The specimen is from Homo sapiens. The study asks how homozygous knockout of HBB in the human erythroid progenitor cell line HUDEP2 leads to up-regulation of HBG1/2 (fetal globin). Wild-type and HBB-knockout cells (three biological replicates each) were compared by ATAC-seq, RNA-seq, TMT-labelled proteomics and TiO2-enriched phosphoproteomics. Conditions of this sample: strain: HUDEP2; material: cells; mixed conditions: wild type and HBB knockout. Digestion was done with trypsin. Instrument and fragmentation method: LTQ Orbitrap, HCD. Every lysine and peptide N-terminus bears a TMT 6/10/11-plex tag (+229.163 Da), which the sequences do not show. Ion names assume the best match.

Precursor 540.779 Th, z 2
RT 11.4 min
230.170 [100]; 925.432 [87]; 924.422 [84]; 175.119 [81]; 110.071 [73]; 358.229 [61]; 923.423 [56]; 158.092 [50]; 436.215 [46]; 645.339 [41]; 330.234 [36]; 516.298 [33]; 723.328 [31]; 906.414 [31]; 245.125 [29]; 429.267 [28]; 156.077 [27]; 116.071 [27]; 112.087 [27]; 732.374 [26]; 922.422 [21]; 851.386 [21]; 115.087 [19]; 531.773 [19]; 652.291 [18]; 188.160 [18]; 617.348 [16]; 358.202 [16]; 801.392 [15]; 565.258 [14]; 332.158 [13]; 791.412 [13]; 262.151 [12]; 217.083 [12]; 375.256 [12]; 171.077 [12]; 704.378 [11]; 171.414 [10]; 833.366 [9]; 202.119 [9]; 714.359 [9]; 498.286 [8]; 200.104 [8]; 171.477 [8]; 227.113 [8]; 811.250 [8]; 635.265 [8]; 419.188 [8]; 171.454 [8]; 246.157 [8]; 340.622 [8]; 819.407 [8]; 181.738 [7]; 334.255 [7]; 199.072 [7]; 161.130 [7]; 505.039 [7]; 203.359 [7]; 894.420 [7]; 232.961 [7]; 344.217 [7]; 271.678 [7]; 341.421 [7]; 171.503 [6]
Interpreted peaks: 112.087 (imm R-NH3); 158.092 (y1-NH3); 175.119 (y1); 199.072 (internal SE-H2O); 217.083 (internal SE); 230.170 (whole tag); 245.125 (y2-NH3); 262.151 (y2); 330.234 (a1); 332.158 (y3-NH3); 358.229 (b1); 419.188 (y4-NH3); 429.267 (b2); 436.215 (y4); 498.286 (b3-H2O); 516.298 (b3); 531.773 (precursor-H2O²⁺); 565.258 (y5); 617.348 (a4); 635.265 (y6-NH3); 645.339 (b4); 652.291 (y6); 704.378 (a5); 714.359 (b5-H2O); 723.328 (y7); 732.374 (b5); 791.412 (a6); 801.392 (b6-H2O); 819.407 (b6)
Leading candidate: QASESSSR (confident)
Modifications: only the fixed ones
Formula: C39[13C]4H74N13[15N]O18
Monoisotopic mass: 1079.5410 Da
Matched intensity: 54%
Cleavages seen: 7 of 7
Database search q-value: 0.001
Neutral mass: 1079.543 Da
Residues whose order the peaks leave open: none